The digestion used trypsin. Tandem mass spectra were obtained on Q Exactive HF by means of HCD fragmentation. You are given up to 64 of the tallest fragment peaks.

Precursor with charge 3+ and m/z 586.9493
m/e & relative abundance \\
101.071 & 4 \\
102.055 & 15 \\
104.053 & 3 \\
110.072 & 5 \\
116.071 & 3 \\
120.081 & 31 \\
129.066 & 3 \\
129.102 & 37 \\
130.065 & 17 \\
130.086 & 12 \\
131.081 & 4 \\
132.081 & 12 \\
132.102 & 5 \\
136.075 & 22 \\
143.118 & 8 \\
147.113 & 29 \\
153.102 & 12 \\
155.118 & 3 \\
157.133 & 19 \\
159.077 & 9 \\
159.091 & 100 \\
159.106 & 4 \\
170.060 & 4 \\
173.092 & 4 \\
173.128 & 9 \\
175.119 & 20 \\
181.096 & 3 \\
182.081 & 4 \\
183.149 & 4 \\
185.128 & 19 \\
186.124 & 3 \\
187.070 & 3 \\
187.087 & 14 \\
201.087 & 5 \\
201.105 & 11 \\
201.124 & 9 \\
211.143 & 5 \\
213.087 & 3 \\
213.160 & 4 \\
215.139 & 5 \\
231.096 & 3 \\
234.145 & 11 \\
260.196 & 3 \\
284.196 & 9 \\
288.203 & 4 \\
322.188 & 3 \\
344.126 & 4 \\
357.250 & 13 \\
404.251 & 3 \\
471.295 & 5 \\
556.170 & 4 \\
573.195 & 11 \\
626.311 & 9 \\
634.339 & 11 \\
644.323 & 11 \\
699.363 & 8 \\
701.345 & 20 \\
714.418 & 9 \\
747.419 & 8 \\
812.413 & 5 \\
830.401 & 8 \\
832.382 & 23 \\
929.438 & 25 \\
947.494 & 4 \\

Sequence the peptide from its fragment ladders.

The 3+ precursor ion, m/z 586.9493, has neutral mass 1757.826 Da.

Start at 19.018 (water plus a proton) and follow the y series from the C-terminus:
y1 147.113: +128.095 = K
y2 260.196: +113.083 = L/I
y3 357.250: +97.054 = P
y4 471.295: +114.045 = N
y6 701.345: +230.050 = maybe D + D
y7 832.382: +131.037 = M
y8 929.438: +97.056 = P
Mass difference, last y ion to MH+: 829.40 = an open gap

b fragments, read from the N-terminus, starting with one proton (1.007):
b? 644.323: +643.316 = an open gap
b? 830.401: +186.078 = W

These steps get as far as <gap 643.316>WPM<gap 230.050>NPLK, leaving the gaps open. Any L could be I.

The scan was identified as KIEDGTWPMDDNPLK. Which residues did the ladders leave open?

KIEDGT weighs 643.318, for the gap of 643.316.
DD weighs 230.054, for the gap of 230.050.
The peptide's calculated mass is 1757.829 Da.

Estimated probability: 99%
Peak annotations:
147.113,y1+
260.196,y2+
357.250,y3+
471.295,y4+
701.345,y6+
832.382,y7+
929.438,y8+
644.323,b6+
830.401,b7+
129.102,y1-H2O+
130.086,y1-NH3+
626.311,b6-H2O+
344.126,int(PMD)
573.195,int(PMDDN)
102.055,immonium E
104.053,immonium M
159.091,immonium W